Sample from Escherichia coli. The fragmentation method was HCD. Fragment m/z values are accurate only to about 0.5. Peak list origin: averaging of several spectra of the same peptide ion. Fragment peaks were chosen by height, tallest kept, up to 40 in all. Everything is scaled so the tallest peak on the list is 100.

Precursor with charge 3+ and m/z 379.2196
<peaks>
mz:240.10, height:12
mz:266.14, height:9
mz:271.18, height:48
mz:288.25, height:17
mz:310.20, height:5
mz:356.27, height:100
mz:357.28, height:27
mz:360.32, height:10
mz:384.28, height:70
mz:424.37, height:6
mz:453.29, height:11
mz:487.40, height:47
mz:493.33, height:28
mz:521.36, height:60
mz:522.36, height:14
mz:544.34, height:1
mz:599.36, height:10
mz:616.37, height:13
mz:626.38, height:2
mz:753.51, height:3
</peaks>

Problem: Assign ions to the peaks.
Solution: [(288.25, "y2"), (487.40, "y4"), (271.18, "b2"), (384.28, "b3"), (521.36, "b4"), (424.37, "y7-H2O^2+"), (356.27, "a3"), (493.33, "a4"), (522.36, "b4 13C")]

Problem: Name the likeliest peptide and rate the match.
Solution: RNIHQQALR, 98%

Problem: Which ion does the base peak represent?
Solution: m/z 356.27 is a3: the first 3 residues (RNI), charge 1+, minus CO.